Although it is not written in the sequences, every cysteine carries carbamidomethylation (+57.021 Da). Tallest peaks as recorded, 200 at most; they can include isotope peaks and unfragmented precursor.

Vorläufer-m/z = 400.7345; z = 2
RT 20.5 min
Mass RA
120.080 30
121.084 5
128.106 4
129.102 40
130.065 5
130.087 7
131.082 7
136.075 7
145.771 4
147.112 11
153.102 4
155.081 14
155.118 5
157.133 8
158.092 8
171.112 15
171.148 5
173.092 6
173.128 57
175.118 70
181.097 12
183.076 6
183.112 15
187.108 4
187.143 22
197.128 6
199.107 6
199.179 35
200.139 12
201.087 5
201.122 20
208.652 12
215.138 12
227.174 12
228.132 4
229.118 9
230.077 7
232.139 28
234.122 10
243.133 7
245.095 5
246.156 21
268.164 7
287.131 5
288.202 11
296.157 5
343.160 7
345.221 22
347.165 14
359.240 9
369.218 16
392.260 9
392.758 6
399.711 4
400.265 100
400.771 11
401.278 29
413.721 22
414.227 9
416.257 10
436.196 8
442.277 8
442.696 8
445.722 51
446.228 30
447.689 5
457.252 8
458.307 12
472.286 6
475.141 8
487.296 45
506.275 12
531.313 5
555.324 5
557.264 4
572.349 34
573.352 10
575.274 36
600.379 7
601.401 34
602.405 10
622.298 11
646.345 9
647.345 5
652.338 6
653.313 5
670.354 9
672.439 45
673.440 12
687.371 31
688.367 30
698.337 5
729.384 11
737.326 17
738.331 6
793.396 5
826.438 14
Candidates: {"LDNLVAR": 0.95}
Mods: none
Formula: C34H61N11O11
Mass error: -0.9 ppm
Explained intensity: 18%
Bond coverage: 6 of 6
Measured neutral mass: 799.454 Da
Peak labels: 175.118 is y1, 246.156 is y2, 345.221 is y3, 458.307 is y4, 572.349 is y5, 687.371 is y6, 229.118 is b2, 343.160 is b3, 158.092 is y1-NH3, 555.324 is y5-NH3, 670.354 is y6-NH3, 201.122 is a2, 573.352 is y5 M+1

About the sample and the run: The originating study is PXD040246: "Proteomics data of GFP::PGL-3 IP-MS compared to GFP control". Organism: Caenorhabditis elegans. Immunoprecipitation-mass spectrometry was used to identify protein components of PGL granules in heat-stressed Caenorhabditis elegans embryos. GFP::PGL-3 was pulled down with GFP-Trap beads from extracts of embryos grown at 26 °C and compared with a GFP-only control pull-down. The sample: material: embryos; treatment: heat stress (26 °C); extract: GFP-Trap immunoprecipitation. The proteins had been digested by trypsin. Acquired on Orbitrap Exploris 480 with HCD.